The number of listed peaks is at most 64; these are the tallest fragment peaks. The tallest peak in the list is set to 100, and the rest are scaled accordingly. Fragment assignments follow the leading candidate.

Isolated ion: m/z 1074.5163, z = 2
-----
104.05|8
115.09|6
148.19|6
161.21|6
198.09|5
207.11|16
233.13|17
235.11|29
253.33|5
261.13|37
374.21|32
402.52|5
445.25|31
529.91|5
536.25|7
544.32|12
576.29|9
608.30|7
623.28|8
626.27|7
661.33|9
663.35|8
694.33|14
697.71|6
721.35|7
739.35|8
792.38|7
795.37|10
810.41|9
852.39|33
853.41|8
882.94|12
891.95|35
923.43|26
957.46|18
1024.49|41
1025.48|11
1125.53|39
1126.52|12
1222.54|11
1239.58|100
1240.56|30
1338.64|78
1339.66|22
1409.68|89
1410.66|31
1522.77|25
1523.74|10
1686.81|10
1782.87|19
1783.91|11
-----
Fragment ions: 536.25 -> y4, 623.28 -> y5 +S, 694.33 -> y6 +A, 795.37 -> y7 +T, 852.39 -> y8 +G, 923.43 -> y9 +A, 1024.49 -> y10 +T, 1125.53 -> y11 +T, 1239.58 -> y12 +N, 1338.64 -> y13 +V, 1409.68 -> y14 +A, 1522.77 -> y15 +L, 1782.87 -> y17 +PY, 891.95 -> y17 2+, 957.46 -> y18 2+ +M, 235.11 -> b2 +SF, 626.27 -> b5 +MPY, 739.35 -> b6 +L, 1222.54 -> y12-NH3, 882.94 -> y17-H2O 2+, 721.35 -> b6-H2O, 792.38 -> b7-H2O, 207.11 -> a2, 233.13 -> int PY-CO, 261.13 -> int PY, 374.21 -> int PYL, 445.25 -> int PYLA, 104.05 -> imm M
Assignment: SFMPYLAVNTTAGTASEMTR, probability 0.99
PTMs: none
Formula: C92H146N24O31S2
Calculated monoisotopic mass: 2147.0027 Da
Bond coverage: 14 of 19
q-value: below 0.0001
Protein: L-threonine dehydrogenase (C3Y92_00550, A0A4P6HFU0)
Position in protein: 133-152
Order not fixed by the main ion series: S1-F2, P4-Y5, E17-R20

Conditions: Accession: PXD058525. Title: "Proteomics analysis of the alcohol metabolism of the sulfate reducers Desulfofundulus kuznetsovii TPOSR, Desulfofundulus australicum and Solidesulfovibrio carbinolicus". Experimental condition: material: cells; genotype: wild type; treatment: electron donor: methanol; dose: 20 mM; medium: sulfate basal medium with cobalt and vitamin B12; time: mid-exponential phase. The digest was prepared with trypsin. These are HCD spectra acquired on Orbitrap Exploris 480.